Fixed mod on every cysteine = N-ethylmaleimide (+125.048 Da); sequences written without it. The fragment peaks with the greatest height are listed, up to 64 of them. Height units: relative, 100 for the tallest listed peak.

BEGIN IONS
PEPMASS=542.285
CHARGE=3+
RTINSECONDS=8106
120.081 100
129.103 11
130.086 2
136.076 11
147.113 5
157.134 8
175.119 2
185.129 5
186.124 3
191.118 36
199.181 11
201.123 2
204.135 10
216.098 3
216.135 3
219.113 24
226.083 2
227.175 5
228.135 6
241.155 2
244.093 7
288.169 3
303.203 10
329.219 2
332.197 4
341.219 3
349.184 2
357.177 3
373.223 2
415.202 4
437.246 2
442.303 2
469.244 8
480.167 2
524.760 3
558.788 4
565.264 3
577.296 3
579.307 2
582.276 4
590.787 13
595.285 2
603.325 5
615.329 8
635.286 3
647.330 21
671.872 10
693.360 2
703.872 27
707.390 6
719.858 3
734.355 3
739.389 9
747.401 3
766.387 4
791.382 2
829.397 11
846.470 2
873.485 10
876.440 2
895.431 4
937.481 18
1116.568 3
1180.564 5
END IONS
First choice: FAIINEPFKM(ox)DVGK [high, 99%]
Modified residues: oxidation on M10; Chemical formula: C75H117N17O21S; Theoretical neutral mass: 1623.8331 Da; Observed mass: 1623.833 Da; Order not fixed by the main ion series: N5-E6, P7-F8, M10-D11
Marked peaks: [(120.081, "F immonium"), (191.118, "a2"), (703.872, "y12^2"), (219.113, "b2"), (647.330, "y11^2"), (937.481, "y8"), (590.787, "y10^2"), (129.103, "y1-H2O"), (199.181, "int(II-CO)"), (671.872, "y12-CH4SO^2"), (204.135, "y2"), (303.203, "y3"), (873.485, "y8-CH4SO"), (739.389, "y13^2"), (157.134, "int(AI-CO)"), (615.329, "y11-CH4SO^2"), (469.244, "y8^2"), (244.093, "int(NE)"), (707.390, "y13-CH4SO^2"), (228.135, "int(IN)"), (227.175, "int(II)"), (1180.564, "y10"), (147.113, "y1"), (185.129, "int(AI)"), (558.788, "y10-CH4SO^2"), (332.197, "b3"), (582.276, "y10-NH3^2"), (357.177, "int(INE)"), (216.098, "int(NE-CO)"), (734.355, "int(PFKM(ox)DV)"), (1116.568, "y10-CH4SO"), (565.264, "y5"), (524.760, "y9-H2O^2"), (186.124, "y2-H2O"), (341.219, "int(IIN)"), (635.286, "int(PFKM(ox)D)"), (226.083, "int(NE-H2O)"), (130.086, "y1-NH3"), (693.360, "y6"), (373.223, "int(PFK)"), (437.246, "y8-CH4SO^2")]

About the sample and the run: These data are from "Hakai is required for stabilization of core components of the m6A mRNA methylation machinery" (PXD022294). Source species: Drosophila melanogaster. Conditions of this sample: strain: S2R+; material: cells; genotype: control knockdown (lacZ dsRNA). The protease here was trypsin. The measurements used Q Exactive Plus as the mass spectrometer and HCD for fragmentation.